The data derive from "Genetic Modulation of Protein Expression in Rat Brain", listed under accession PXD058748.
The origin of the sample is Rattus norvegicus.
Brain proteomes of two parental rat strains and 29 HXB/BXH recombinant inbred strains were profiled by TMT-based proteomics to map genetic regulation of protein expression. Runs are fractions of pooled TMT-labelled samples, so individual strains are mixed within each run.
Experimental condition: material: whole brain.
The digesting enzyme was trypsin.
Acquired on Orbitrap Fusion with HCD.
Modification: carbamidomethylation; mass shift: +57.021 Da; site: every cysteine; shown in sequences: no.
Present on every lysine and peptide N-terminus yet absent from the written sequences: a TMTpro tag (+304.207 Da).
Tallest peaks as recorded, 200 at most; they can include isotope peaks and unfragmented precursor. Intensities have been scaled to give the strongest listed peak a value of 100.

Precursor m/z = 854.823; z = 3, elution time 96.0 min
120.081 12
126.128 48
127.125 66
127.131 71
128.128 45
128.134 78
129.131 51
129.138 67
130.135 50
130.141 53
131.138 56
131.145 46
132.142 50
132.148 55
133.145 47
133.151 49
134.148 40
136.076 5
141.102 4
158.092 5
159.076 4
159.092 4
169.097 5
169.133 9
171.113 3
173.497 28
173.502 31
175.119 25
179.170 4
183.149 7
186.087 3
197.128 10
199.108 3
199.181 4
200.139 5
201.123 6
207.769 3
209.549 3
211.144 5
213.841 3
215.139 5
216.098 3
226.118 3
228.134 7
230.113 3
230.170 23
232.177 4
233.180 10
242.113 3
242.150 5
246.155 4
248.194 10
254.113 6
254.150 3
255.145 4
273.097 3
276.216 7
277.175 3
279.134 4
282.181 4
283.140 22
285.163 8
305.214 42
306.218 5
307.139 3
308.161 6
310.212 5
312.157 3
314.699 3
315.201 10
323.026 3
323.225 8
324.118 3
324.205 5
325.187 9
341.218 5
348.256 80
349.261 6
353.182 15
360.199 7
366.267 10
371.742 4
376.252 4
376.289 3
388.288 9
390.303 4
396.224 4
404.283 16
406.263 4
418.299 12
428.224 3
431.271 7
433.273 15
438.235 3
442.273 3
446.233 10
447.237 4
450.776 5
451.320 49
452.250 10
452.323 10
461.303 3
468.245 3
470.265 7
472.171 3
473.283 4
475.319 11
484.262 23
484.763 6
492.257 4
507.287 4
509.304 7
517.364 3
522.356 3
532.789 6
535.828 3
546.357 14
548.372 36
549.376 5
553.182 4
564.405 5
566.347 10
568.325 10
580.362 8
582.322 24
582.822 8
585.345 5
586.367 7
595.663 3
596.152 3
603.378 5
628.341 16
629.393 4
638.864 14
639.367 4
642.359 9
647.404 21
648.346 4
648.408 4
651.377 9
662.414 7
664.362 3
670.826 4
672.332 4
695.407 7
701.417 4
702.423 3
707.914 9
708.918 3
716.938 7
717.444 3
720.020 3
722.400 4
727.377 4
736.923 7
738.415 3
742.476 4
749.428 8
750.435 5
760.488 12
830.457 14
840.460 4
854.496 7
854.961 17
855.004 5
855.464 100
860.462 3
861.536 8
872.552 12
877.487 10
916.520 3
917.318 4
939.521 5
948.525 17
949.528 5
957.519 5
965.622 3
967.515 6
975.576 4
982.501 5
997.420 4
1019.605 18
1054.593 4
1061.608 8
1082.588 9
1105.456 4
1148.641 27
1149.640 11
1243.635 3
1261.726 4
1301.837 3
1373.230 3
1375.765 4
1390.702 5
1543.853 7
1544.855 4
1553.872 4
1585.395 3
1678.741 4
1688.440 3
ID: QITITGTPANISLAQYLINAR, probability 99%
Calculated monoisotopic mass: 2561.4502 Da
Precursor neutral mass: 2561.447 Da
Order not fixed by the main ion series: G6-T7, P8-A9
Identified fragments:
126.128 reporter
127.125 reporter
127.131 reporter
128.128 reporter
128.134 reporter
129.131 reporter
129.138 reporter
130.135 reporter
130.141 reporter
131.138 reporter
131.145 reporter
132.142 reporter
132.148 reporter
133.145 reporter
133.151 reporter
134.148 reporter
136.076 immonium Y
158.092 y(1)-NH3
175.119 y(1)
246.155 y(2)
283.140 internal-PAN
305.214 intact tag
306.218 intact tag 13C
341.218 internal-LIN
360.199 y(3)
396.224 internal-PANI
433.273 b(1)
473.283 y(4)
546.357 b(2)
586.367 y(5)
629.393 b(3)-H2O
647.404 b(3)
648.408 b(3) 13C
742.476 b(4)-H2O
749.428 y(6)
750.435 y(6) 13C
760.488 b(4)
860.462 y(7)-NH3
861.536 b(5)
877.487 y(7)
948.525 y(8)
949.528 y(8) 13C
1019.605 b(7)
1061.608 y(9)
1148.641 y(10)
1149.640 y(10) 13C
1261.726 y(11)
1375.765 y(12)
1543.853 y(14)
1544.855 y(14) 13C